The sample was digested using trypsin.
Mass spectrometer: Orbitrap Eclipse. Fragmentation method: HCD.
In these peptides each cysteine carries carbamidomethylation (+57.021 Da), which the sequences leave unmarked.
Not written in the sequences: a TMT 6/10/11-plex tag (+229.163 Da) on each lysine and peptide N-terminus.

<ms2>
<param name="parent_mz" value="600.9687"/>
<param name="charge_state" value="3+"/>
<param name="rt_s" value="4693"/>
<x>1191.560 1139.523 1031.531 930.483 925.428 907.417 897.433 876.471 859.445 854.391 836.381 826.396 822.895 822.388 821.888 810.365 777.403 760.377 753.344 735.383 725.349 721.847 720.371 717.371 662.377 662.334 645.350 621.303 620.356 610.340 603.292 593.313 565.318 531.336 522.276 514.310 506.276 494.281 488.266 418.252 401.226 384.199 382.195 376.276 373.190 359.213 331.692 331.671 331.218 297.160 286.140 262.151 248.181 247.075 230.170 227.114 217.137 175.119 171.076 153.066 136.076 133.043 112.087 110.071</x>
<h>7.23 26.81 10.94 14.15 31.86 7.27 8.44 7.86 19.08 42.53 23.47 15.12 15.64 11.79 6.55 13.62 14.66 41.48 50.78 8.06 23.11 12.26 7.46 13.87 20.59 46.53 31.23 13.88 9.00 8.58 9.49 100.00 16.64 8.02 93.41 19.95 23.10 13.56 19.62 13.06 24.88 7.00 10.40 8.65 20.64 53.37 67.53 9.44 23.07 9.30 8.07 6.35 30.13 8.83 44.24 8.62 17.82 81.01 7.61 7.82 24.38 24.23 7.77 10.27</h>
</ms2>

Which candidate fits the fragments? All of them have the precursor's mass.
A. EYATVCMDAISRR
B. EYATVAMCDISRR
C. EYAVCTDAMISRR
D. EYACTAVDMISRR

The answer is D. Match counts for b and y ions: 8 for A, 8 for B, 11 for C and 16 for D.

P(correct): 0.99
Fragment assignments: 112.087 imm. R-NH3 | 133.043 imm. C(cam) | 136.076 imm. Y | 175.119 y1 | 230.170 tag ion | 247.075 DM internal | 286.140 AVD internal | 331.218 y2 | 331.692 y5²⁺ | 359.213 b1 | 401.226 y3-NH3 | 418.252 y3 | 488.266 MISR internal | 494.281 a2 | 514.310 y4-NH3 | 522.276 b2 | 531.336 y4 | 565.318 a3 | 593.313 b3 | 645.350 y5-NH3 | 662.377 y5 | 721.847 y12²⁺ | 725.349 a4 | 753.344 b4 | 760.377 y6-NH3 | 777.403 y6 | 826.396 a5 | 836.381 b5-H2O | 854.391 b5 | 859.445 y7-NH3 | 876.471 y7 | 897.433 a6 | 907.417 b6-H2O | 925.428 b6 | 930.483 y8-NH3 | 1031.531 y9-NH3 | 1139.523 b8 | 1191.560 y10-NH3